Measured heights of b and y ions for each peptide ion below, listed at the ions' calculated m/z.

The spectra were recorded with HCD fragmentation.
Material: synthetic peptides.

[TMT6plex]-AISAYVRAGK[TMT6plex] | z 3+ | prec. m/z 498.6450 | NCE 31
252.671	3	y3(2+)
301.207	26	b1
330.721	7	y4(2+)
376.276	18	y1
380.256	7	y5(2+)
414.291	12	b2
433.297	59	y2
495.800	52	b7(2+)
497.306	5	y7(2+)
501.323	14	b3
504.334	100	y3
531.319	5	b8(2+)
540.822	27	y8(2+)
559.830	3	b9(2+)
572.361	72	b4
597.364	41	y9(2+)
735.424	97	b5
834.492	16	b6

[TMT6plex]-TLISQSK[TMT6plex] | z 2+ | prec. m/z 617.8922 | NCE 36
331.218	67	b1
376.276	42	y1
444.302	80	b2
463.308	38	y2
557.386	65	b3
591.366	26	y3
644.418	22	b4
678.398	100	y4
772.477	19	b5
791.482	56	y5
859.509	8	b6
904.567	36	y6

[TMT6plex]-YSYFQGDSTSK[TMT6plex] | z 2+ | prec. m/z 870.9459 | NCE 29
376.276	53	y1
463.308	22	y2
480.266	53	b2
564.355	16	y3
643.329	58	b3
651.387	100	y4
766.414	15	y5
790.397	34	b4
823.436	57	y6
918.456	28	b5
951.494	27	y7
975.477	8	b6
1090.504	50	b7
1098.563	29	y8
1261.626	24	y9

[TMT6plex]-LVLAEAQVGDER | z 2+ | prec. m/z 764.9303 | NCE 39
175.119	24	y1
304.162	100	y2
343.254	48	b1
419.188	2	y3
442.323	34	b2
476.210	3	y4
555.407	21	b3
575.278	3	y5
626.444	14	b4
703.337	1	y6
755.486	19	b5
774.374	12	y7
826.524	10	b6
903.417	4	y8
954.582	8	b7
974.454	8	y9
1053.651	2	b8
1087.538	10	y10
1186.606	11	y11
1225.699	5	b10

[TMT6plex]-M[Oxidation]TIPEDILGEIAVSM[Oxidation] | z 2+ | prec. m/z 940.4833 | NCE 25
166.053	19	y1
253.085	100	y2
352.154	37	y3
377.206	1	b1
423.191	34	y4
478.253	4	b2
536.275	11	y5
591.337	86	b3
722.339	7	y7
817.433	7	b5
835.423	3	y8
932.460	25	b6
1045.544	45	b7
1158.628	42	b8
1215.649	11	b9
1289.629	8	y12
1344.692	40	b10
1457.776	37	b11
1528.813	34	b12
1627.881	27	b13

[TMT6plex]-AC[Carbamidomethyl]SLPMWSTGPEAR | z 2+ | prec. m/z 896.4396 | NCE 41
175.119	45	y1
246.156	59	y2
301.207	42	b1
461.238	59	b2
472.251	12	y4
529.273	26	y5
548.270	100	b3
630.321	15	y6
661.354	98	b4
717.353	20	y7
758.407	12	b5
889.447	46	b6
903.432	18	y8
1034.472	11	y9
1075.527	9	b7
1131.525	93	y10
1162.559	4	b8
1244.609	16	y11
1320.628	4	b10
1331.641	16	y12
1491.672	20	y13

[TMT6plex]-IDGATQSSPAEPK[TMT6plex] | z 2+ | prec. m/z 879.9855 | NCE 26
343.254	12	b1
458.281	38	b2
473.328	100	y2
770.461	25	y5
989.510	12	b8
1286.643	38	b11
1301.690	12	y11